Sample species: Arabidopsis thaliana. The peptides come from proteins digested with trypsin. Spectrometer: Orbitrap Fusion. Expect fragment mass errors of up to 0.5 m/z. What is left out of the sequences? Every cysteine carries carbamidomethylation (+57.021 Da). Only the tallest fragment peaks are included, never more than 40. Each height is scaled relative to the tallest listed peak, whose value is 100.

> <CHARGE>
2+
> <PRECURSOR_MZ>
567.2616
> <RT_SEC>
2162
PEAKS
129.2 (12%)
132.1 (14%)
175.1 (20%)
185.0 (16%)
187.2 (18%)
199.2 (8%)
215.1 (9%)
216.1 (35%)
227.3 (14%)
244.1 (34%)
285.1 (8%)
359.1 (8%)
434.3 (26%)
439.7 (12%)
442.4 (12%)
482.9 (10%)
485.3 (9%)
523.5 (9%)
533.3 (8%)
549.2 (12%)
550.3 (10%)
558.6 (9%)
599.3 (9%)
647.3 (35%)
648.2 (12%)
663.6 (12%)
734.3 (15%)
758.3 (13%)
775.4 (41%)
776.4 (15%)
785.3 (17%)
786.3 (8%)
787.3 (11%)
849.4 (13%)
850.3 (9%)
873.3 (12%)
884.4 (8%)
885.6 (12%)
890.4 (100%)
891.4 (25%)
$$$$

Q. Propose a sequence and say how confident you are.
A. GWDQNVMQR
Assignment confidence: 99%

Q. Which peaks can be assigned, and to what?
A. y7 = 890.4; y6 = 775.4; y5 = 647.3; a2 = 216.1; b2 = 244.1; y3 = 434.3; y7 M+1 = 891.4; y1 = 175.1; y6 M+1 = 776.4; y6-NH3 = 758.3; y5 M+1 = 648.2; y2-H2O = 285.1; y4 = 533.3; b3 = 359.1

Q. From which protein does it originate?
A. D-aminoacyl-tRNA deacylase (AXX17_At4g21710, A0A178V4T8), residues 106 to 114; the same sequence is also encoded elsewhere (other genes: 2).

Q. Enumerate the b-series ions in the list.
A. b2 and b3.

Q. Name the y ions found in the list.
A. y1, y3, y4, y5, y6 and y7.